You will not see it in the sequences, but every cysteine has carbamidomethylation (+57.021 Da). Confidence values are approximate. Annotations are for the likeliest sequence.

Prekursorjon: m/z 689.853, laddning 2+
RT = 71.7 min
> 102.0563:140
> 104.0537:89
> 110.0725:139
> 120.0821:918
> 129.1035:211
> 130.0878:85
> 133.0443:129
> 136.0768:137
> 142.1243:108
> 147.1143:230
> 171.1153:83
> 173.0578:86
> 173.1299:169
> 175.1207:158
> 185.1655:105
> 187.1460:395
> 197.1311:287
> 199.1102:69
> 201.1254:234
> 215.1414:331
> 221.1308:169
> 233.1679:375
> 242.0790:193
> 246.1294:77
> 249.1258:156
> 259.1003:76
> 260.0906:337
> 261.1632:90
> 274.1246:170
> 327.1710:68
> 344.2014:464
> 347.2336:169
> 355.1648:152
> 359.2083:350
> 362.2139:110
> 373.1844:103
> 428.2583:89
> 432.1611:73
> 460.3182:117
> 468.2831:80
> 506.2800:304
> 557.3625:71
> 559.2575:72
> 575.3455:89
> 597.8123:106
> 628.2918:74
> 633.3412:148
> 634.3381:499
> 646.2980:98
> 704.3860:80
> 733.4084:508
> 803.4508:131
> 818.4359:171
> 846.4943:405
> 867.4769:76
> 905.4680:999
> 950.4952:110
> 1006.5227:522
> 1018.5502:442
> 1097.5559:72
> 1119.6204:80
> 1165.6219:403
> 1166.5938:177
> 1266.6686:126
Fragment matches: y1 175.12; y3 359.21; y4 506.28; y5 634.34; y6 733.41; y7 846.49; y8 1006.52; y9 1119.62; b2 173.06; b3 260.09; b6 646.30; b3-18 242.08; b4-18 355.16; immonium F 120.08; immonium C(cam) 133.04
Candidate peptides:
#1 DGSLCLVQFPSR 99%
Elemental formula: C59H95N17O19S
Intensity explained: 36%
Bond coverage: 9 of 11
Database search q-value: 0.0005
Order not fixed by the main ion series: D1-G2, P10-S11

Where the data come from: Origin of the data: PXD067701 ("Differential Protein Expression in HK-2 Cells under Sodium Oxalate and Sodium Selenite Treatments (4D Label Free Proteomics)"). The sample analysed here came from Homo sapiens. Sample details: strain: HK-2; material: cells. Enzymatic digestion was performed using trypsin. Setup: Q Exactive, HCD.